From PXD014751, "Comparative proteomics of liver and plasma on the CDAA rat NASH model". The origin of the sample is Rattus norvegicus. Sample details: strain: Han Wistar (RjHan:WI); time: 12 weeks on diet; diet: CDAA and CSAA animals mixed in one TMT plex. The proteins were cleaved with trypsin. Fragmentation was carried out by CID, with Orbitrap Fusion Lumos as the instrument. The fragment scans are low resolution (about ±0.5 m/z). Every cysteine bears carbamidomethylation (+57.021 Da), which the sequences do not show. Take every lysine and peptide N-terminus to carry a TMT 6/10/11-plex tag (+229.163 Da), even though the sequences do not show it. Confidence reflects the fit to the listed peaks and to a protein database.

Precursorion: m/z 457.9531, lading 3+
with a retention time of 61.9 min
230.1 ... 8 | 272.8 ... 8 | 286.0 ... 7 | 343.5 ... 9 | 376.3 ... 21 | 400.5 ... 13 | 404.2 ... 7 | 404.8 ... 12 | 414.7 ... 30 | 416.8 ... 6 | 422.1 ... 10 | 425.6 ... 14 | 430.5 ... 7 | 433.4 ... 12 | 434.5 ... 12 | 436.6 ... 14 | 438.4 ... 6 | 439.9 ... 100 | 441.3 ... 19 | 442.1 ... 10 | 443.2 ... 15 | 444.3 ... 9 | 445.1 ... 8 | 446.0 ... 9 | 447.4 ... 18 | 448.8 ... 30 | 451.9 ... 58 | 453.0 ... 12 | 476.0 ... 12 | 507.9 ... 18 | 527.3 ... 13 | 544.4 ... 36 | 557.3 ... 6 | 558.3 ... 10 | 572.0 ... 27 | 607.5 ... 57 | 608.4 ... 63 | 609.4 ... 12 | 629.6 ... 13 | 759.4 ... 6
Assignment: SARAQGPVK [0.60]; alternatively AVANSRPAK [0.10]
More than one sequence is compatible with the scan.
Fragment ions (best match): 272.8 b3 2+, 376.3 y1, 414.7 y6 2+, 451.9 precursor-H2O 3+, 527.3 b3-NH3, 544.4 b3, 629.6 y4